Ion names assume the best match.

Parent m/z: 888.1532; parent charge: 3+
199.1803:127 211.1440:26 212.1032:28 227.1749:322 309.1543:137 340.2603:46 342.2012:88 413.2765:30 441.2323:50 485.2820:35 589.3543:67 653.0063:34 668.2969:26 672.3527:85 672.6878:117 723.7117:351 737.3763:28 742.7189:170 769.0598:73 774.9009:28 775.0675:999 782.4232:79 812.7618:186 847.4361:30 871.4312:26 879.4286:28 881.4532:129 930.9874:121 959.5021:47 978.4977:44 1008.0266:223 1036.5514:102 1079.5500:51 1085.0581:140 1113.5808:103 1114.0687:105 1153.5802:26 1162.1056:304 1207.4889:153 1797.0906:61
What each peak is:
ion	m/z
y14(2+)	782.4232
y17(2+) +PAE	930.9874
y18(2+) +G	959.5021
y19(2+) +P	1008.0266
y20(2+) +G	1036.5514
y21(2+) +P	1085.0581
y22(2+) +G	1113.5808
y23(2+) +P	1162.1056
y23(3+)	775.0675
y24(3+) +L	812.7618
b2 +IL	227.1749
b3 +L	340.2603
y7-18	881.4532
y7-18(2+)	441.2323
y23-17(2+)	1153.5802
a2	199.1803
internal-GPG	212.1032
internal-PGPG	309.1543
internal-PRPWAE	737.3763
Leading candidate: ILLPGPGPGPAEPVASGPRPWAEQLR (fairly high, 90%)
Calculated mass: 2661.4391 Da | Precursor mass error: -0.5 ppm | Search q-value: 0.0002 | Species: Homo sapiens | Precursor neutral mass: 2661.438 Da

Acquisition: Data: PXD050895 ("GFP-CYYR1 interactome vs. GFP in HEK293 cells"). Origin (species): Homo sapiens. Conditions of this sample: strain: HEK293; material: cell lysate; extract: GFP-Trap affinity pull-down. Digestion protease: trypsin. Instrument: Q Exactive HF-X, HCD.